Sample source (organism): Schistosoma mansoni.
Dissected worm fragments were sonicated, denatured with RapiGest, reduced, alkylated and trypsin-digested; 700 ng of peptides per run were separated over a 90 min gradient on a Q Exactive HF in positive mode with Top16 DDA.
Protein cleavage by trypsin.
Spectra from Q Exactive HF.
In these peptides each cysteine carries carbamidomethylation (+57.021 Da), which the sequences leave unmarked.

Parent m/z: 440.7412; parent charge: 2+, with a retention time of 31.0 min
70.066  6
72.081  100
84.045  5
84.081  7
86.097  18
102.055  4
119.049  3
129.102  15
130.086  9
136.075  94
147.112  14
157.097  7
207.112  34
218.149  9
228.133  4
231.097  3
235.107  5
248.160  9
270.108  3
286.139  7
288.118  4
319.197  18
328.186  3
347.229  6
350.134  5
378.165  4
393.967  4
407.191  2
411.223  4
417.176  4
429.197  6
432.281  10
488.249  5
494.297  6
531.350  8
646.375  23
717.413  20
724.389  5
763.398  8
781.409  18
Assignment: YADVITAK
Probability correct: 0.99
Elemental formula: C40H65N9O13 | Share of listed intensity explained: 77% | Taxon: Schistosoma mansoni | Stretches of unproven order: none
Fragment ions:
ion	m/z
y(1)	147.112
y(2)	218.149
y(3)	319.197
y(4)	432.281
y(5)	531.350
y(6)	646.375
y(7)	717.413
b(2)	235.107
b(3)	350.134
y(1)-H2O	129.102
y(1)-NH3	130.086
a(2)	207.112
internal ADV	286.139
internal DVI	328.186
imm. V	72.081
imm. K-NH3	84.081
imm. L/I	86.097
imm. Y	136.075
Likely interfering peptide: VGTEFVTK, 2+, precursor 440.74. Ions: b(2) 157.097, y(2) 248.160, y(3) 347.229, y(4) 494.297, y(6) 724.389, y(7) 781.409